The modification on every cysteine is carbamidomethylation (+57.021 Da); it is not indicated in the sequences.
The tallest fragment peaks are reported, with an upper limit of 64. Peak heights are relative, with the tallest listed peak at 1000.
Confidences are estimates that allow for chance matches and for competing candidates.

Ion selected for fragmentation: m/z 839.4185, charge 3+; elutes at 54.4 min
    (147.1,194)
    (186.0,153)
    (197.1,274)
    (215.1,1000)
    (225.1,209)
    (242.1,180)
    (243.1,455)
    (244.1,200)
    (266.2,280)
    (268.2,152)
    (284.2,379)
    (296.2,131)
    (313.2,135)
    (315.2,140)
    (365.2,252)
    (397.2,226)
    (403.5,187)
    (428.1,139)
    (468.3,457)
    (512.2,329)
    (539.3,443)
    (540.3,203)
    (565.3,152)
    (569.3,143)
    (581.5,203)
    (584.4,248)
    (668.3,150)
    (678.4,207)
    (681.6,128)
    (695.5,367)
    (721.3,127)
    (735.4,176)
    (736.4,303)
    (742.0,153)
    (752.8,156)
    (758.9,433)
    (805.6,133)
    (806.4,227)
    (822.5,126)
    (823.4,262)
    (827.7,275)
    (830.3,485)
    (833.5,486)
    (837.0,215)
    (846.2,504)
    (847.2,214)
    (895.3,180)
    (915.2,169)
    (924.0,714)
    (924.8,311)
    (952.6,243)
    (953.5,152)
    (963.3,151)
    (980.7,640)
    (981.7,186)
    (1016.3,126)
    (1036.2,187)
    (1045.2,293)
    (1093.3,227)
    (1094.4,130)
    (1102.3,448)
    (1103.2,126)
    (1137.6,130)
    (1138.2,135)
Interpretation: ELANELGVHAAEDGSAEQNIALHK
How sure: almost certain, 99%
Molecular formula: C106H170N32O39; Theoretical neutral mass: 2515.2303 Da; Intensity explained: 64%; Order not shown by the fragments: E1-L2, H9-A10, A11-D13, G14-S15
Explained peaks:
    (147.1,194) = y1
    (186.0,153) = ?
    (197.1,274) = ?
    (215.1,1000) = a2
    (225.1,209) = b2-H2O
    (242.1,180) = ?
    (243.1,455) = b2
    (244.1,200) = ?
    (266.2,280) = y2-H2O
    (268.2,152) = ?
    (284.2,379) = y2
    (296.2,131) = b3-H2O
    (313.2,135) = ?
    (315.2,140) = ?
    (365.2,252) = ?
    (397.2,226) = y3
    (403.5,187) = ?
    (428.1,139) = b4
    (468.3,457) = y4
    (512.2,329) = y9^2+
    (539.3,443) = b5-H2O
    (540.3,203) = ?
    (565.3,152) = ?
    (569.3,143) = ?
    (581.5,203) = y5
    (584.4,248) = y11^2+
    (668.3,150) = ?
    (678.4,207) = y6-NH3
    (681.6,128) = ?
    (695.5,367) = y6
    (721.3,127) = ?
    (735.4,176) = y21^3+
    (736.4,303) = ?
    (742.0,153) = y14^2+
    (752.8,156) = ?
    (758.9,433) = y22^3+
    (805.6,133) = ?
    (806.4,227) = ?
    (822.5,126) = ?
    (823.4,262) = y7
    (827.7,275) = ?
    (830.3,485) = ?
    (833.5,486) = p-H2O^3+
    (837.0,215) = ?
    (846.2,504) = y16^2+
    (847.2,214) = ?
    (895.3,180) = y17^2+
    (915.2,169) = y18-H2O^2+
    (924.0,714) = y18^2+
    (924.8,311) = ?
    (952.6,243) = y8
    (953.5,152) = y8 M+1
    (963.3,151) = ?
    (980.7,640) = y19^2+
    (981.7,186) = ?
    (1016.3,126) = ?
    (1036.2,187) = y20-H2O^2+
    (1045.2,293) = y20^2+
    (1093.3,227) = y21-H2O^2+
    (1094.4,130) = ?
    (1102.3,448) = y21^2+
    (1103.2,126) = ?
    (1137.6,130) = y22^2+
    (1138.2,135) = ?

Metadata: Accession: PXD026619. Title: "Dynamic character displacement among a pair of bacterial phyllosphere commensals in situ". The study covers Rhizobium sp. Leaf68 and Sphingomonas sp. Leaf257. The proteins underwent trypsin digestion. The instrument was Orbitrap Fusion, and the fragmentation method was HCD. Fragments were measured at unit resolution, so match them within 0.5 m/z.